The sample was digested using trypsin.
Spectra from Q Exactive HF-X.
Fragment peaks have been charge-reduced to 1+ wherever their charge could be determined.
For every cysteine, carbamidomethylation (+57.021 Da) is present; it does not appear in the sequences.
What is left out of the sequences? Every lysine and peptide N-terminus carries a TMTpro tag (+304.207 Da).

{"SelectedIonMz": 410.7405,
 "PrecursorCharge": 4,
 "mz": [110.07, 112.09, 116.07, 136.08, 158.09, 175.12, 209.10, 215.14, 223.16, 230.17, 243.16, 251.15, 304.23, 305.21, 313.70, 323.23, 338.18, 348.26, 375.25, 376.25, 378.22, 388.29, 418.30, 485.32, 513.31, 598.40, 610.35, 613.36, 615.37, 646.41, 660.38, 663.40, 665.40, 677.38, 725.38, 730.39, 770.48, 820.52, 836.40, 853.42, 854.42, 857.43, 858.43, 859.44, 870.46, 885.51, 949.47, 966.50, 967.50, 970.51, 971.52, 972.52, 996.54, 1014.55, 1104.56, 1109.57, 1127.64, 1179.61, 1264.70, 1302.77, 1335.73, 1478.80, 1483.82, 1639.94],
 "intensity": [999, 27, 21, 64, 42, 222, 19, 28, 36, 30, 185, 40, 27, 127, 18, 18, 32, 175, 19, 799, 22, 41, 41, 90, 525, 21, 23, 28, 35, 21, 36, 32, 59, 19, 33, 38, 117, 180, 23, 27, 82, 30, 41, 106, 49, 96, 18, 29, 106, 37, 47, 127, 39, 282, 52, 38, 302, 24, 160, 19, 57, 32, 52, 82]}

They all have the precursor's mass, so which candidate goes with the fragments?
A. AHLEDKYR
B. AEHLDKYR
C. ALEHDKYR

Candidate A: AHLEDKYR. The b and y ions that match come to 13 for A, 9 for B and 9 for C.

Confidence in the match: 99%
Fragment assignments:
* 110.07 = immonium H
* 112.09 = immonium R-NH3
* 136.08 = immonium Y
* 158.09 = y1-NH3
* 175.12 = y1
* 223.16 = HL-CO internal
* 251.15 = HL internal
* 305.21 = whole tag
* 313.70 = b3++
* 338.18 = y2
* 348.26 = a1
* 376.25 = b1
* 378.22 = b4++
* 485.32 = a2
* 513.31 = b2
* 598.40 = a3
* 677.38 = EDK internal
* 770.48 = y3
* 870.46 = b5
* 885.51 = y4
* 996.54 = y5-H2O
* 1014.55 = y5
* 1127.64 = y6
* 1264.70 = y7
* 1302.77 = b6
* 1639.94 = parent